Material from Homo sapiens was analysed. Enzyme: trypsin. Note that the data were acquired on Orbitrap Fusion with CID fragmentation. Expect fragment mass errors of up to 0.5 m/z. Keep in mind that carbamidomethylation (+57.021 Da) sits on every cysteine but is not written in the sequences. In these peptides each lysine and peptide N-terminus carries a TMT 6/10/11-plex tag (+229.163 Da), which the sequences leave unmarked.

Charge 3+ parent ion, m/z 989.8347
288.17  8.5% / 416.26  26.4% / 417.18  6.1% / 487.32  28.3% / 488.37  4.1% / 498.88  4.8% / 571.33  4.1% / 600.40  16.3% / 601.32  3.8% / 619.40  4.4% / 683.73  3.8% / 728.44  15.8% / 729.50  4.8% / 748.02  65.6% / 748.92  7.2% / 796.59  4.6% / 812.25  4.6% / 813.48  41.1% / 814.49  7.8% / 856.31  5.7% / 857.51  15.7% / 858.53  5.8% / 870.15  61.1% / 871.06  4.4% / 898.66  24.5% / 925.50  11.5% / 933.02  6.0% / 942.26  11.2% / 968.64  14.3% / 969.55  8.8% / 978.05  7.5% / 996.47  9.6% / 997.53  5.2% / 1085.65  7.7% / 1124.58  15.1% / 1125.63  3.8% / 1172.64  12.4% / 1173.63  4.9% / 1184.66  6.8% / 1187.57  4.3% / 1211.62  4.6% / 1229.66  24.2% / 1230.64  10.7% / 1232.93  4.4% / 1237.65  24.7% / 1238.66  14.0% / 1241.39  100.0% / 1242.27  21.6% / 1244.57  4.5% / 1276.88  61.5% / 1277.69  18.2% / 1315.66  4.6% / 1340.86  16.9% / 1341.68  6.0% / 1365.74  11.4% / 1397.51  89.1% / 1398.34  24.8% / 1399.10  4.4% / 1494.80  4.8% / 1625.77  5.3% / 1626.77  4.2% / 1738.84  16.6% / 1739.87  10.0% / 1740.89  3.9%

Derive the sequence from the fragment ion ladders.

A precursor at m/z 989.8347 with charge 3+ means a neutral mass of 2966.482 Da.

y fragments, read from the C-terminus, starting with one water and one proton (19.018):
y2 288.17: +269.15 = a gap consistent with L/I + R
y3 416.26: +128.09 = Q
y4 487.32: +71.06 = A
y5 600.40: +113.08 = L/I
y6 728.44: +128.04 = Q
y7 857.51: +129.07 = E
y9 1085.65: +228.14 = a gap consistent with D + L/I, or E + V, or M + P, or N + N
y10 1172.64: +86.99 = S
y11 1229.66: +57.02 = G
What remains between the final y ion and the whole peptide (MH+)? 1737.83 = an unread stretch

b fragments, read from the N-terminus, starting with one proton (1.007):
b? 812.25: +811.24 = an unread stretch
b? 925.50: +113.25 = L/I
b? 996.47: +70.97 = A
b? 1124.58: +128.11 = Q
b? 1237.65: +113.07 = L/I
b? 1365.74: +128.09 = Q
b? 1494.80: +129.06 = E
b? 1625.77: +130.97 = M
b? 1738.84: +113.07 = L/I

Partial sequence: [811.24]LAQLQEMLGS[228.14]EQLAQ[269.15]. L is written for L/I.

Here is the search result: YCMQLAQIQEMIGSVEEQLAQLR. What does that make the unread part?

The gap of 811.24 is (tmt)-YC(cam)MQ, calculated 811.356.
The gap of 228.14 is VE, calculated 228.111.
The gap of 269.15 is LR, calculated 269.185.
Peptide mass: 2966.487 Da (calculated).

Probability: 99%
Assignments:
ion	m/z
y2+	288.17
y3+	416.26
y3+ M+1	417.18
y4+	487.32
y4+ M+1	488.37
y5+	600.40
y5+ M+1	601.32
y6+	728.44
y6+ M+1	729.50
b10++	748.02
b4+	812.25
b11++	813.48
y7+	857.51
y7+ M+1	858.53
b12++	870.15
b13++	898.66
b5+	925.50
b14-H2O++	933.02
b14++	942.26
b6+	996.47
b6+ M+1	997.53
y9+	1085.65
b7+	1124.58
b7+ M+1	1125.63
y10+	1172.64
y10+ M+1	1173.63
b18++	1184.66
y11-H2O+	1211.62
y11+	1229.66
y11+ M+1	1230.64
b8+	1237.65
b8+ M+1	1238.66
b19++	1241.39
b20++	1276.88
b21++	1340.86
b9+	1365.74
b22++	1397.51
b10+	1494.80
b11+	1625.77
b11+ M+1	1626.77
b12+	1738.84
b12+ M+1	1739.87